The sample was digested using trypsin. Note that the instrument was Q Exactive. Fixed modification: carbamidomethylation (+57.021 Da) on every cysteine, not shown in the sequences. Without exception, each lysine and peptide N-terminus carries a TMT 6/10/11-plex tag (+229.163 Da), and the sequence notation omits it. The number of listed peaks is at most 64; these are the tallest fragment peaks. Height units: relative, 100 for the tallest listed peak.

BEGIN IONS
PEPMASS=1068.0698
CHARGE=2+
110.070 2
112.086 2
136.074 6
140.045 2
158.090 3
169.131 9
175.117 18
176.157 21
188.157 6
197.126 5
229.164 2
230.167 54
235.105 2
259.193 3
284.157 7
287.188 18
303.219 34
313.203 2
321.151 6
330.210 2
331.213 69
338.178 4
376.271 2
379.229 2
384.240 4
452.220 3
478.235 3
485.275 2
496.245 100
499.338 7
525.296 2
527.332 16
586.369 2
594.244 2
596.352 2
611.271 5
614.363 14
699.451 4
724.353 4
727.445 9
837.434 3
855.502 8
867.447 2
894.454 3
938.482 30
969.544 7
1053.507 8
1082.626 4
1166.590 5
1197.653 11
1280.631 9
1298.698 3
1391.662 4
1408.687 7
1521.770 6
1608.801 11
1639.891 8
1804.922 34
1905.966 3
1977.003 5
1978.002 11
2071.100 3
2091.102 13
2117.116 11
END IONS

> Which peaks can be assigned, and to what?
* 175.117 = y1 +R
* 338.178 = y2 +Y
* 496.245 = y4 +GT
* 611.271 = y5 +D
* 724.353 = y6 +L
* 837.434 = y7 +L
* 938.482 = y8 +T
* 1053.507 = y9 +D
* 1166.590 = y10 +L
* 1280.631 = y11 +N
* 1408.687 = y12 +Q
* 1521.770 = y13 +L
* 1608.801 = y14 +S
* 1804.922 = y16 +PV
* 331.213 = b1 +T
* 527.332 = b3 +PV
* 614.363 = b4 +S
* 727.445 = b5 +L
* 855.502 = b6 +Q
* 969.544 = b7 +N
* 1082.626 = b8 +L
* 1197.653 = b9 +D
* 1298.698 = b10 +T
* 1639.891 = b13 +LLD
* 158.090 = y1-NH3
* 321.151 = y2-NH3
* 478.235 = y4-H2O
* 594.244 = y5-NH3
* 1391.662 = y12-NH3
* 894.454 = y16-NH3^2+
* 596.352 = b4-H2O
* 303.219 = a1
* 499.338 = a3
* 586.369 = a4
* 699.451 = a5
* 169.131 = int(PV-CO)
* 197.126 = int(PV)
* 284.157 = int(PVS)
* 525.296 = int(PVSLQ)
* 112.086 = imm R-NH3
* 136.074 = imm Y
* 230.167 = tag ion

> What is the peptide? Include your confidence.
TPVSLQNLDTLLDGTYR
Chance of being right: 0.99

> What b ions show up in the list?
b1, b3, b4, b5, b6, b7, b8, b9, b10 and b13.

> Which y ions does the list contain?
y1, y2, y4, y5, y6, y7, y8, y9, y10, y11, y12, y13, y14 and y16.

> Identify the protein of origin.
Protein PTHB1 (NEMVEDRAFT_v1g10499, A7STA0), residues 687 to 703 (other genes whose proteins hold it: 1).